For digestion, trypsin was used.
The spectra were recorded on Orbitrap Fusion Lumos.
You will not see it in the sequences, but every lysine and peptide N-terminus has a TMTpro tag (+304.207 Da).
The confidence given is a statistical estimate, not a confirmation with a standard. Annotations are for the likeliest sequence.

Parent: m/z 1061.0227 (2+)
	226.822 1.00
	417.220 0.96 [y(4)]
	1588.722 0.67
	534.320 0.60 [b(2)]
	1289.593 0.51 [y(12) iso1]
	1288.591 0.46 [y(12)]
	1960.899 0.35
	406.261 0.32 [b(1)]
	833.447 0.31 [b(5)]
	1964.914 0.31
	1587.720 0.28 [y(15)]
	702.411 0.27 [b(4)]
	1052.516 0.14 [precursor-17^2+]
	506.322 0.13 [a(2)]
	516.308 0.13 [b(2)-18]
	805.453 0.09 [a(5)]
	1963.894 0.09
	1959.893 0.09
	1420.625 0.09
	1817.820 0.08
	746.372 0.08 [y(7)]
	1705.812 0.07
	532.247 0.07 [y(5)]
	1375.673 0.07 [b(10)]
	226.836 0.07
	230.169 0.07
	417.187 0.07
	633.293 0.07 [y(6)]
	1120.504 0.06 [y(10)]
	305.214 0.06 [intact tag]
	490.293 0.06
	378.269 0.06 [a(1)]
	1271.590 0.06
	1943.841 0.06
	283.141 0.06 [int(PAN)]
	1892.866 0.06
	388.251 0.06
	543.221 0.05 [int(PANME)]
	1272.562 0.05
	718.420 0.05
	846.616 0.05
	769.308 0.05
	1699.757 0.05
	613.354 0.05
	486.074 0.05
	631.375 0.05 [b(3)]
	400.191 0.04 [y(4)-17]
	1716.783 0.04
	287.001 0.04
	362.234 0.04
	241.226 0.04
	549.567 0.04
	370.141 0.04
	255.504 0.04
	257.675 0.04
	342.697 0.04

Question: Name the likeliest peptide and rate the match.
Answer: TQPAMPANMELTDGGQR [firm, 99%]

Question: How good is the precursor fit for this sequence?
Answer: m/z (calc) = 1061.0230; error = -0.3 ppm.